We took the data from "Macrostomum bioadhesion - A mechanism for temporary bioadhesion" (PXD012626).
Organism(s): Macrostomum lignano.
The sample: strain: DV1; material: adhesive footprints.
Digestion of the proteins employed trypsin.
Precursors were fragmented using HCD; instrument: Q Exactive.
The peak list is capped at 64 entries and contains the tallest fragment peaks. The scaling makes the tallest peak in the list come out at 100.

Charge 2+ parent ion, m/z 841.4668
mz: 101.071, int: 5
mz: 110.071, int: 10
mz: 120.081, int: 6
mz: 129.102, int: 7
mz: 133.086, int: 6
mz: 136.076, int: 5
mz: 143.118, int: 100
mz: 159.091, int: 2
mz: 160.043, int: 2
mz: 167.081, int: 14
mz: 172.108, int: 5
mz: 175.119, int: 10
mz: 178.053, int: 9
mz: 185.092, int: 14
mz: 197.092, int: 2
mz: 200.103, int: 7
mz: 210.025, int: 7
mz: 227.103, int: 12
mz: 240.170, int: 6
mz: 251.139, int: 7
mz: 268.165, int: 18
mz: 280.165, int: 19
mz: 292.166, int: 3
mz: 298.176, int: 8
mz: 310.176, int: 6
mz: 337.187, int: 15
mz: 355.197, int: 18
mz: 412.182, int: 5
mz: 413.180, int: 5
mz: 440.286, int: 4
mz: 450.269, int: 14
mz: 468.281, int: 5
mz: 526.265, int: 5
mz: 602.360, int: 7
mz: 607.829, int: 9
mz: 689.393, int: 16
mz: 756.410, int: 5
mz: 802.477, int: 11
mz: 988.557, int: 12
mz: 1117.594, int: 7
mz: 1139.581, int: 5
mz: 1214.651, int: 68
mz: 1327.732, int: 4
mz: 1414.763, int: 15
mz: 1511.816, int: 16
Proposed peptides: {"[+57.0215]-IPSLPEWLSGSIVAR": "moderate"}
Ions assigned: 175.119 -> y1 +R, 602.360 -> y6, 689.393 -> y7 +S, 802.477 -> y8 +L, 988.557 -> y9 +W, 1117.594 -> y10 +E, 1214.651 -> y11 +P, 607.829 -> y11++, 1327.732 -> y12 +L, 1414.763 -> y13 +S, 1511.816 -> y14 +P, 756.410 -> y14++, 268.165 -> b2 +[+57.0215]-IP, 355.197 -> b3 +S, 468.281 -> b4 +L, 337.187 -> b3-H2O, 450.269 -> b4-H2O, 143.118 -> a1, 240.170 -> a2, 440.286 -> a4, 167.081 -> internal-PS-H2O, 185.092 -> internal-PS, 227.103 -> internal-PE, 280.165 -> internal-PSL-H2O, 298.176 -> internal-PSL, 413.180 -> internal-PEW, 526.265 -> internal-LPEW, 159.091 -> imm W